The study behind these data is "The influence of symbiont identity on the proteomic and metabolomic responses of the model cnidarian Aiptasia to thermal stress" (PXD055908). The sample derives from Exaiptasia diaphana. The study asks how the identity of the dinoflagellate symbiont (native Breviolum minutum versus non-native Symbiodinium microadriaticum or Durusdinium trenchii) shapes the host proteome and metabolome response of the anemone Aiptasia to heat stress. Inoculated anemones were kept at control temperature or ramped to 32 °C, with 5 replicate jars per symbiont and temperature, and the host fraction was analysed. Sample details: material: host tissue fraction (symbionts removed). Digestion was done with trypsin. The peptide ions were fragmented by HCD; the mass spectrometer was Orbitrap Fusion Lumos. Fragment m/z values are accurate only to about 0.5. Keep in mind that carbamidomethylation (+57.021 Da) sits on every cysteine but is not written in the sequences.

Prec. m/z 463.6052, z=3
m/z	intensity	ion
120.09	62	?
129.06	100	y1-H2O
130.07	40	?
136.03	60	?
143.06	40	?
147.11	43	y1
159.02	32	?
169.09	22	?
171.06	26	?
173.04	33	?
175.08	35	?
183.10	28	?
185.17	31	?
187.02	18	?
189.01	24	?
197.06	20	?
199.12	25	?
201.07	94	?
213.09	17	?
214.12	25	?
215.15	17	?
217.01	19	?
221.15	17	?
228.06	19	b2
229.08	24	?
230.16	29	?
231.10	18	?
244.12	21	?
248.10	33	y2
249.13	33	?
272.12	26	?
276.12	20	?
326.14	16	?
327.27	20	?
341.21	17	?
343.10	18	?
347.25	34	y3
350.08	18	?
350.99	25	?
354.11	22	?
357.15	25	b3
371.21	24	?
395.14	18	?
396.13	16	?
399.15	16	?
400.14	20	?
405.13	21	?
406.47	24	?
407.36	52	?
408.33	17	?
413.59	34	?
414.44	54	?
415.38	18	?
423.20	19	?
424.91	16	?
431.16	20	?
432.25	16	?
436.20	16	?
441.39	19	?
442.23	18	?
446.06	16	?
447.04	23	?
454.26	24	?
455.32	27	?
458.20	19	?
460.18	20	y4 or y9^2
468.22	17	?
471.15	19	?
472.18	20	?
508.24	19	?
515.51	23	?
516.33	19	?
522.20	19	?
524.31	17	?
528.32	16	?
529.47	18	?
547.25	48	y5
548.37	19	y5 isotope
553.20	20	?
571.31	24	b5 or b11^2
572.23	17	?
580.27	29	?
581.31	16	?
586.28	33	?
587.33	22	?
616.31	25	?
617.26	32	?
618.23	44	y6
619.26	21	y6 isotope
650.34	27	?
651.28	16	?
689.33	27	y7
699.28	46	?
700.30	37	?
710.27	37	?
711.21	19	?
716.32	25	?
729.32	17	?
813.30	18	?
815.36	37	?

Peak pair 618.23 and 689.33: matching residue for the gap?
It works out to 71.10, which fits alanine (A) (residue mass 71.04).

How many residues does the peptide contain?
A total of 13 residues.

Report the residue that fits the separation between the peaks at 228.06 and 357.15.
The observed gap, 129.09, agrees with the residue mass of glutamate (E), 129.04.

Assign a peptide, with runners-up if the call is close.
VKEITEAASIVTK
Confidence in the match: 99%

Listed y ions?
y1, y2, y3, y5, y6 and y7.

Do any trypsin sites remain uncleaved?
1, on the C-terminal side of K2.

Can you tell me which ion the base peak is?
m/z: 129.06 | Ion: y1-H2O | Description: the last residue (K), charge 1+ after loss of water